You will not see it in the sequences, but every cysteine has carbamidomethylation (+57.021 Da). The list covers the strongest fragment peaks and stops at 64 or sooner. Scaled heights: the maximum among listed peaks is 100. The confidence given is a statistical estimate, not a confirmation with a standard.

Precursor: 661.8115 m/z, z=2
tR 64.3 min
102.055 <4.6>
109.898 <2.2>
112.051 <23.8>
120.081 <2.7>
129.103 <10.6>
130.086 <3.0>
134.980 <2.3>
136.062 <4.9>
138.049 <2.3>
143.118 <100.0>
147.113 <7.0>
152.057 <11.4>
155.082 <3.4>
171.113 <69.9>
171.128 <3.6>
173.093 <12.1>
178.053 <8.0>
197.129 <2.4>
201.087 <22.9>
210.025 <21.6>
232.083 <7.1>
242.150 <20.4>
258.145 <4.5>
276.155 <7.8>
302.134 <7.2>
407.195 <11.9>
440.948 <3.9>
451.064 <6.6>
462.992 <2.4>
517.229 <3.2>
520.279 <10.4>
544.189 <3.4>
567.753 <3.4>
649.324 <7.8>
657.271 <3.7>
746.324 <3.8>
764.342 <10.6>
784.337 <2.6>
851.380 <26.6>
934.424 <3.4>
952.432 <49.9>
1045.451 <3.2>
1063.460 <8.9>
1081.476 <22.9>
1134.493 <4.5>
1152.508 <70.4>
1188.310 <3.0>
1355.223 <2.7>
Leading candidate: AVAETSDELMEK
Certainty: 0.99
PTMs: none
Formula: C54H91N13O23S
Error: +1.0 ppm
Explained intensity: 79%
Measured neutral mass: 1321.608 Da
Residues whose order the peaks leave open: A1-V2
Marked peaks:
147.113 → y1
276.155 → y2
407.195 → y3
520.279 → y4
649.324 → y5
764.342 → y6
851.380 → y7
952.432 → y8
1081.476 → y9
1152.508 → y10
171.113 → b2
242.150 → b3
129.103 → y1-H2O
130.086 → y1-NH3
258.145 → y2-H2O
934.424 → y8-H2O
1063.460 → y9-H2O
1134.493 → y10-H2O
567.753 → y10-H2O^2+
143.118 → a2
173.093 → AE-CO internal
201.087 → AE internal
302.134 → AET internal
102.055 → E immonium

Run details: The sample material stems from Staphylococcus aureus. Experimental condition: material: cytoplasmic proteins; method: label-free nanoLC-MS/MS. The sample was digested using trypsin.